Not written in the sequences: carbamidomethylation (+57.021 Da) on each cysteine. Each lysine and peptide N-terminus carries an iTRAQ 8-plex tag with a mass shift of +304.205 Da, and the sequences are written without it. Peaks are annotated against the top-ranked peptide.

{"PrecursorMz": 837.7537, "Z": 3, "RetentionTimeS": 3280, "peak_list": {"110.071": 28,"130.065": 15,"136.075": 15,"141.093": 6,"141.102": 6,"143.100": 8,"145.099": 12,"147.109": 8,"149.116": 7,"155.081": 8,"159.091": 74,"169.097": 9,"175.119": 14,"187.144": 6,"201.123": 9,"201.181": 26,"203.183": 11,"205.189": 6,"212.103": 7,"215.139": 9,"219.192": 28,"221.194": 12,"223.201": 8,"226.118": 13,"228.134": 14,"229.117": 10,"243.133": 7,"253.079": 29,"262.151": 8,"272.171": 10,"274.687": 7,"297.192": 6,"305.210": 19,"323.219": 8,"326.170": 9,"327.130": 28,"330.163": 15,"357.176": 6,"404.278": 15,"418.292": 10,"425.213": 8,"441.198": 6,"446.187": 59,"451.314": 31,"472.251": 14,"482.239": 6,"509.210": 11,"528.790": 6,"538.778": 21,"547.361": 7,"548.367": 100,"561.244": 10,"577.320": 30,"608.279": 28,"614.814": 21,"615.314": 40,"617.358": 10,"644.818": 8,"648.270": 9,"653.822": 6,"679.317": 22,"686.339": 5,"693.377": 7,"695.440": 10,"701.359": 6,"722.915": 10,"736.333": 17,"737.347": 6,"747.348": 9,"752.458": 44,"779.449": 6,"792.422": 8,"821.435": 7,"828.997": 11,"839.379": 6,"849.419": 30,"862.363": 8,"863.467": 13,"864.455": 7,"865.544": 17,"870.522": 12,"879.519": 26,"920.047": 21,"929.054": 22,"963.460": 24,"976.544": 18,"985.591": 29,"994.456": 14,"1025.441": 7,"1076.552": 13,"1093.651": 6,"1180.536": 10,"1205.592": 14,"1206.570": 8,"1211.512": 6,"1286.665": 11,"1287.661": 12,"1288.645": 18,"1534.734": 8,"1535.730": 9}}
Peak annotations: y1 175.12 | y4 561.24 | y5 648.27 | y6 747.35 | y7 862.36 | y8 1025.44 | y9 1211.51 | b1 418.29 | b5 792.42 | b6 863.47 | b7 976.54 | y3-H2O 446.19 | imm. Y 136.08 | imm. W 159.09 | intact tag 305.21
Call: LAN[Deamidated]GMALPAGVWYDVSPCER, 90%
Modifications: deamidation on N3; Backbone bonds with an ion: 11 of 19; Source protein: Putative hemocytin (C7M84_019118, A0A3R7P7D5); Protein positions: 1213-1232; Species: Penaeus vannamei; Measured neutral mass: 2510.239 Da; Residues the ladder does not order: A2-M5, P8-V11, P17-E19

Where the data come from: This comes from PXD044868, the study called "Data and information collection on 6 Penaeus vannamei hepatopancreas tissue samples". Organism(s): Penaeus vannamei. Digestion of the proteins employed trypsin. The instrument in this experiment was Q Exactive HF.